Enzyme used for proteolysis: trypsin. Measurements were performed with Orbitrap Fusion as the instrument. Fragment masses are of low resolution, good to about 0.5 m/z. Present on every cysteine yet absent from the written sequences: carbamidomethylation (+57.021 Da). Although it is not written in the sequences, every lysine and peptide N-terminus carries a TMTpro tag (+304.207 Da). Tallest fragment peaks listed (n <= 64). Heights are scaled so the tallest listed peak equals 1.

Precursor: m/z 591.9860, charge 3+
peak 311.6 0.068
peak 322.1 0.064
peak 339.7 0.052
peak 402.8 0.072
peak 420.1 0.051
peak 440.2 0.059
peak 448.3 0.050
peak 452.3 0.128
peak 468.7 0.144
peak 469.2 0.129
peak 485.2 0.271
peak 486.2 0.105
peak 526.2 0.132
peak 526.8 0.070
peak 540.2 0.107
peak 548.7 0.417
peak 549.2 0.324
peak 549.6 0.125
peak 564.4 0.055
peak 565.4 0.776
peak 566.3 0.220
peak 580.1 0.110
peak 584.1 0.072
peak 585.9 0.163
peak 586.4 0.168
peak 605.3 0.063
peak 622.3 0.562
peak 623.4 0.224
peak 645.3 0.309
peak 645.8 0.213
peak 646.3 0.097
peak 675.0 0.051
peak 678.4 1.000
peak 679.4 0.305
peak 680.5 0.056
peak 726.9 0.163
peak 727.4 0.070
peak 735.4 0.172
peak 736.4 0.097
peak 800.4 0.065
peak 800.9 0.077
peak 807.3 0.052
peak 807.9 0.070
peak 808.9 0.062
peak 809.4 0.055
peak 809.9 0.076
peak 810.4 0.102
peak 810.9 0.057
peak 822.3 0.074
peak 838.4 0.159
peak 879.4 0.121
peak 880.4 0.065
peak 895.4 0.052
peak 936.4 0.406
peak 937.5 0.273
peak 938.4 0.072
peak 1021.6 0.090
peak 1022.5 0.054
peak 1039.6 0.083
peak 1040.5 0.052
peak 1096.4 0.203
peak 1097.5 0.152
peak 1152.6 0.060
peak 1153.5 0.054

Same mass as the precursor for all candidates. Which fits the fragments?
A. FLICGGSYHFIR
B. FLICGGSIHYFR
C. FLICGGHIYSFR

Selected: B, FLICGGSIHYFR. The matched b and y ions number 16 for A, 23 for B and 16 for C.

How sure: 0.99
Fragment annotation:
  311.6 y4++
  322.1 y2+
  440.2 y7++
  452.3 b1+
  468.7 y8++
  485.2 y3+
  486.2 y3+ iso1
  548.7 y9++
  565.4 b2+
  566.3 b2+ iso1
  585.9 p-H2O+++
  622.3 y4+
  623.4 y4+ iso1
  645.3 b9++
  678.4 b3+
  679.4 b3+ iso1
  726.9 b10++
  735.4 y5+
  736.4 y5+ iso1
  800.4 b11++
  810.4 a4+
  822.3 y6+
  838.4 b4+
  879.4 y7+
  880.4 y7+ iso1
  895.4 b5+
  936.4 y8+
  937.5 y8+ iso1
  1039.6 b7+
  1040.5 b7+ iso1
  1096.4 y9+
  1097.5 y9+ iso1
  1152.6 b8+
  1153.5 b8+ iso1